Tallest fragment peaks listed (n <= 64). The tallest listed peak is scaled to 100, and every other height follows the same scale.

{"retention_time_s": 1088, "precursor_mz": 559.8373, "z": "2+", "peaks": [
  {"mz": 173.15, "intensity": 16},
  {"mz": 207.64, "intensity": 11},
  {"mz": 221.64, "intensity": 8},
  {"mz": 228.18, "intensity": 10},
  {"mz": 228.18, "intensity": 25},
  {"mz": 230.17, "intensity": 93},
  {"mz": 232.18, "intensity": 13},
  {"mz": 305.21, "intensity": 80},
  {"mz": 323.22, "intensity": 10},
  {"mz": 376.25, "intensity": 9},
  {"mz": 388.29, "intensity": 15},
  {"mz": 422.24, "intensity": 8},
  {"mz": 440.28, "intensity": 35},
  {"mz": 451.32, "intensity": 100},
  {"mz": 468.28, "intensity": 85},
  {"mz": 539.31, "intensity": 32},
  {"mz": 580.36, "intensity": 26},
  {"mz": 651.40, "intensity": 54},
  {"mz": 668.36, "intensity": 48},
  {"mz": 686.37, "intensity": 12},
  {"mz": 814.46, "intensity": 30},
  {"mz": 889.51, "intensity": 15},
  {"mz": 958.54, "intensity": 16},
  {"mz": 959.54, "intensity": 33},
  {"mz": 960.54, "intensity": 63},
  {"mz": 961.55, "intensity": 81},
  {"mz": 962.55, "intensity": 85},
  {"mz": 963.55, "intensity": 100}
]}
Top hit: [Acetyl]-IAQLAEK[TMTpro] (confidence 80%); alternatively something else (confidence 20%)
Peaks accounted for:
305.21: whole tag
440.28: a4
451.32: y1
468.28: b4
539.31: b5
580.36: y2
651.40: y3
668.36: b6

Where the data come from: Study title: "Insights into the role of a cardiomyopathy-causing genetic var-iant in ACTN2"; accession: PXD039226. Organism(s): Mus musculus. The study asks how the cardiomyopathy-causing Actn2 p.Met228Thr missense variant affects the developing heart, using homozygous mouse embryos, which die before birth. Ventricles from wild-type and homozygous E15.5 embryos (6 per group) were compared by TMT-labelled quantitative proteomics, multiplexed in a single run. Sample conditions: strain: C57BL/6J; material: embryonic heart ventricle; time: embryonic day 15.5; multiplexed genotypes: wild type and homozygous Actn2 p.Met228Thr (6 each). The proteins underwent trypsin digestion. Data acquired on Q Exactive HF.